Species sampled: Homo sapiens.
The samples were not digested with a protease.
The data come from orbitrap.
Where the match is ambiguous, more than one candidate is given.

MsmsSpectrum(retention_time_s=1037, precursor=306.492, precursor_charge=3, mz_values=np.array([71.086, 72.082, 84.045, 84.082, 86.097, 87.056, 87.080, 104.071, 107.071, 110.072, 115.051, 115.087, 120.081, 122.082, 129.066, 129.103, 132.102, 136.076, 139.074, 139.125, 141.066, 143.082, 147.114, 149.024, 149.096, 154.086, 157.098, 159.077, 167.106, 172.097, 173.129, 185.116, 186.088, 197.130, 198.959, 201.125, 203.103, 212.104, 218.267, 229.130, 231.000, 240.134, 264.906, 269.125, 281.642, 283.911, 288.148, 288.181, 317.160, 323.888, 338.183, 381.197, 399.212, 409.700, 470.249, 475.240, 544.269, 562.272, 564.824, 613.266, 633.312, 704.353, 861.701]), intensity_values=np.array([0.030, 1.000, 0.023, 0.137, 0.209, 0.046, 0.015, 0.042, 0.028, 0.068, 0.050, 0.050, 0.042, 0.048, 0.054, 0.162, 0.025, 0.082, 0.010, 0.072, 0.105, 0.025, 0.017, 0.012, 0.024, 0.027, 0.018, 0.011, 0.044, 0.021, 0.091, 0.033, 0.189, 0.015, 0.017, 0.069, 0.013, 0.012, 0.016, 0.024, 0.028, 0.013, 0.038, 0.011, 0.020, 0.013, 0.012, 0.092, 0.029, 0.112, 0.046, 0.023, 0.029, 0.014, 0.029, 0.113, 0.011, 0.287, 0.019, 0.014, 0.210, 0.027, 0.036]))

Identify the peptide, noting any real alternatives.
1. VGGAASHRY (confidence 0.99)

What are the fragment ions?
338.183 y2, 475.240 y3, 562.272 y4, 281.642 y4²⁺, 633.312 y5, 317.160 y5²⁺, 704.353 y6, 409.700 y8²⁺, 157.098 b2, 544.269 y4-H2O, 129.103 a2, 87.056 internal GG-CO, 115.051 internal GG, 115.087 internal AA-CO, 129.066 internal GA, 141.066 internal AS-H2O, 143.082 internal AA, 159.077 internal AS, 186.088 internal GGA, 72.082 imm. V, 110.072 imm. H, 136.076 imm. Y

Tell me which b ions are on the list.
b2.

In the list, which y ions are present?
y2, y3, y4, y5, y6 and y8.